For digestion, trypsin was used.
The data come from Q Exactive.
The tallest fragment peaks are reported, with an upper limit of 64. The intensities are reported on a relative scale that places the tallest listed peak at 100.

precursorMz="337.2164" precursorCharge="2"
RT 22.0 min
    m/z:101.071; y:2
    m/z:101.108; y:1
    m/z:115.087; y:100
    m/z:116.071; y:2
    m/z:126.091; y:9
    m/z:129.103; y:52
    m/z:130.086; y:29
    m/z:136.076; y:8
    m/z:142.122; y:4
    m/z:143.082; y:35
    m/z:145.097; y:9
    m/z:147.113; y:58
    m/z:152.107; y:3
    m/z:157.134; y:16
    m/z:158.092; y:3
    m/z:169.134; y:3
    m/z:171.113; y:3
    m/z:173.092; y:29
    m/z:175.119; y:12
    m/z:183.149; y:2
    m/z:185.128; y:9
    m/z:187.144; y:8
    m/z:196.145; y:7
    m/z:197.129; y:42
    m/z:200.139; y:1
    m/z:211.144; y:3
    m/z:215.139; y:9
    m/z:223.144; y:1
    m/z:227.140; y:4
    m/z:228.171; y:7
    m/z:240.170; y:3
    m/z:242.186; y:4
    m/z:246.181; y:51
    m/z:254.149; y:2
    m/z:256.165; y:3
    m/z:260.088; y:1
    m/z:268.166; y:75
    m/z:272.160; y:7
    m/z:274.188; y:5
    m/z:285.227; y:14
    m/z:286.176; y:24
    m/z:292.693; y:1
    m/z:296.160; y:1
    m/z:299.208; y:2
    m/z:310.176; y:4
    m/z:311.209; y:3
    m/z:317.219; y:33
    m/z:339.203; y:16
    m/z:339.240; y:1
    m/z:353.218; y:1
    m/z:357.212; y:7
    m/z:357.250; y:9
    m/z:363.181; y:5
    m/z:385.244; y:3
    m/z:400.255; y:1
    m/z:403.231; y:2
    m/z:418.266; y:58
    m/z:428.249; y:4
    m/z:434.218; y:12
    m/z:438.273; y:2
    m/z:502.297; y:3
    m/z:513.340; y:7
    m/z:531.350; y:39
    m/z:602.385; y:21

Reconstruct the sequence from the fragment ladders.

With a charge of 2+, the precursor at m/z 337.2164 amounts to 672.418 Da as a neutral molecule.

y ions: C-terminus first, starting mass water plus a proton (19.018):
y1 147.113: +128.095 = K
y2 246.181: +99.068 = V
y3 317.219: +71.038 = A
y4 418.266: +101.047 = T
y5 531.350: +113.084 = L/I
y6 602.385: +71.035 = A
What remains between the final y ion and the whole peptide (MH+)? 71.04 = A

b ladder from the N-terminus, baseline proton = 1.007:
b2 143.082: +142.075 = possibly A + A
b3 256.165: +113.083 = L/I
b4 357.212: +101.047 = T
b5 428.249: +71.037 = A
From: last b ion; to: whole peptide (MH+ - H2O); difference: 227.17 = possibly K + V (order not shown)

Record: peptide AALTAVK, matched; mass 672.417 Da, calculated. These steps cannot tell L from I.

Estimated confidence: secure
Explained peaks: a_2 115.087; int(ALT-H2O) 268.166; y_4 418.266; y_1 147.113; y_1-H2O 129.103; y_2 246.181; int(LT-H2O) 197.129; y_5 531.350; b_2 143.082; y_3 317.219; int(TA) 173.092; y_1-NH3 130.086; int(ALT) 286.176; y_6 602.385; int(AL-CO) 157.134; b_4-H2O 339.203; int(LT) 215.139; int(AL) 185.128; int(TA-CO) 145.097; int(LT-CO) 187.144; y_5-H2O 513.340; int(TAV) 272.160; b_4 357.212; a_3 228.171; b_5 428.249; int(LTAV) 385.244; int(AV) 171.113; b_3 256.165; int(TAV-H2O) 254.149; y_3-H2O 299.208; y_4-H2O 400.255; immonium K 101.108; y_6-H2O 2+ 292.693